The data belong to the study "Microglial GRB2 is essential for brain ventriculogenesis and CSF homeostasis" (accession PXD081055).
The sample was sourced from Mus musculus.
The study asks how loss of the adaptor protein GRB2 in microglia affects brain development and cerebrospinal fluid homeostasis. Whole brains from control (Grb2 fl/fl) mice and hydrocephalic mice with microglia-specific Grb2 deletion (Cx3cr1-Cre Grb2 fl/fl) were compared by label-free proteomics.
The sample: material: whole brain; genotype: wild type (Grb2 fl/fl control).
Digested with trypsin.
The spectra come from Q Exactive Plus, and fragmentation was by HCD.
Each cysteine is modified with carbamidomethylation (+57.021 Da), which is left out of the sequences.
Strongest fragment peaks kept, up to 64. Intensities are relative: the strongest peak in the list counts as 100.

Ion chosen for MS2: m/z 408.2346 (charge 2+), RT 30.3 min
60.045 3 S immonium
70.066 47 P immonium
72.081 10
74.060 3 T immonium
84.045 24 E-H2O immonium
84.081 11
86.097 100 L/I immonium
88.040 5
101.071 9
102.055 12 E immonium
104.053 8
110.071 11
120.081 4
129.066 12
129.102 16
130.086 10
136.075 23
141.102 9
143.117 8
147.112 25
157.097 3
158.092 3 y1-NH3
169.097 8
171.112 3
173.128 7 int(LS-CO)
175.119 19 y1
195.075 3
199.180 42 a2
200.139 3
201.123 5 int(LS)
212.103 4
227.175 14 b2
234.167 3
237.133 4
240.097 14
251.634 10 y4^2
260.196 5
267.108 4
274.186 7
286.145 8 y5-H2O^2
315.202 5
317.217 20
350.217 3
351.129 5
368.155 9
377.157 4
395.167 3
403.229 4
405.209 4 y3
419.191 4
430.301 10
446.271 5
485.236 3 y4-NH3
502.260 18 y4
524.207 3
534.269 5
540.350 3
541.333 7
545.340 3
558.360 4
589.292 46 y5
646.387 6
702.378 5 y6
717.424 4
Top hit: LLSPTER [90%]
Formula: C35H62N10O12
Error: -0.3 ppm
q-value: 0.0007
Observed mass: 814.455 Da
Residues whose order the peaks leave open: T5-E6